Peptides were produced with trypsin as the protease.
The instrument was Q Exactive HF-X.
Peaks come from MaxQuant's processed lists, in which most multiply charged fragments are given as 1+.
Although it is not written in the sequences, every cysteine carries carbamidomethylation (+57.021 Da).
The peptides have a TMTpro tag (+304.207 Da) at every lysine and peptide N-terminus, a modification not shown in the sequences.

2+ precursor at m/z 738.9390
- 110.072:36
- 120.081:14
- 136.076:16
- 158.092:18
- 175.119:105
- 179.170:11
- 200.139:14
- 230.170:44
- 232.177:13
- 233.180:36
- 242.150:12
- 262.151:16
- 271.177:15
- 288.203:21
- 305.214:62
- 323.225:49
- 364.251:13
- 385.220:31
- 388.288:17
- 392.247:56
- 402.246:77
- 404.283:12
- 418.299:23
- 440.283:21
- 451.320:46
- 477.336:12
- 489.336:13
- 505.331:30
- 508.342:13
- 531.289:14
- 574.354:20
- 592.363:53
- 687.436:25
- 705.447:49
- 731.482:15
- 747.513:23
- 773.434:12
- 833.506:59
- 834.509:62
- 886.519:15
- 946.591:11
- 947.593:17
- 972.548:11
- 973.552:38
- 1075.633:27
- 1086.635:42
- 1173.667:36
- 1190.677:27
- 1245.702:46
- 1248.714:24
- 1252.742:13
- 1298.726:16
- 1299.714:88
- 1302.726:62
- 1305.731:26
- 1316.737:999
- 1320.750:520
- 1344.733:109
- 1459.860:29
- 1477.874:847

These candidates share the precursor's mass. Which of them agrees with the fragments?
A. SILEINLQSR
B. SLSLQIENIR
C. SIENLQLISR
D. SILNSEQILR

B, that is, SLSLQIENIR. Matched b and y ion counts: 6 for A, 12 for B, 6 for C and 6 for D.

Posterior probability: 99%
Annotated peaks: 175.119: y1; 288.203: y2; 402.246: y3; 531.289: y4; 972.548: y8; 392.247: b1; 505.331: b2; 592.363: b3; 705.447: b4; 833.506: b5; 946.591: b6; 1075.633: b7; 158.092: y1-NH3; 271.177: y2-NH3; 385.220: y3-NH3; 574.354: b3-H2O; 687.436: b4-H2O; 364.251: a1; 477.336: a2; 305.214: whole tag; 834.509: b5 13C